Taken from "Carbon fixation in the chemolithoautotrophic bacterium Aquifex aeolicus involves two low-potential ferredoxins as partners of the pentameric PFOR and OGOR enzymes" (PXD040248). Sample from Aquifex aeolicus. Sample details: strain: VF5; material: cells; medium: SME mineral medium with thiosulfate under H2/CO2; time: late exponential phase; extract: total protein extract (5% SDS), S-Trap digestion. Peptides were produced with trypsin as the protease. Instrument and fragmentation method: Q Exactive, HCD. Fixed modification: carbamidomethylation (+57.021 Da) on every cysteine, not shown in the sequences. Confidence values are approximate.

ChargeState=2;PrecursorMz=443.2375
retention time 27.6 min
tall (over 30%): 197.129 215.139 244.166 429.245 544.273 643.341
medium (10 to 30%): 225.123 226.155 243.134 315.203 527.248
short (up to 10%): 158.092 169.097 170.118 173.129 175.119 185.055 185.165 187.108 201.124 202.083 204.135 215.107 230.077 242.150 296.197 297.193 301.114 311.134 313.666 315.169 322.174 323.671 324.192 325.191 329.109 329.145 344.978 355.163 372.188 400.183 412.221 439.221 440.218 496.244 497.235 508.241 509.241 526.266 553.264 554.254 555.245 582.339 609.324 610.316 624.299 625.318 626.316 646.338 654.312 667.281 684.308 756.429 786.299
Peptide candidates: {"ELVDNAPK": "99%"}
Mods: none
Theoretical neutral mass: 884.4603 Da
Precursor mass error: +0.1 ppm
Cleavages seen: 6 of 7
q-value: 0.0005
Source protein: Large ribosomal subunit protein bL12 (rplL, P0A466)
Protein positions: 93-100
Measured neutral mass: 884.460 Da
Order taken from the database: P7-K8
Marked peaks:
m/z 244.166: y2
m/z 315.203: y3
m/z 429.245: y4
m/z 544.273: y5
m/z 643.341: y6
m/z 322.174: y6^2
m/z 756.429: y7
m/z 243.134: b2
m/z 226.155: y2-H2O
m/z 297.193: y3-H2O
m/z 412.221: y4-NH3
m/z 526.266: y5-H2O
m/z 527.248: y5-NH3
m/z 626.316: y6-NH3
m/z 225.123: b2-H2O
m/z 324.192: b3-H2O
m/z 439.221: b4-H2O
m/z 553.264: b5-H2O
m/z 624.299: b6-H2O
m/z 215.139: a2
m/z 169.097: internal-AP
m/z 202.083: internal-DN-CO
m/z 230.077: internal-DN
m/z 301.114: internal-DNA
m/z 329.145: internal-VDN
m/z 400.183: internal-VDNA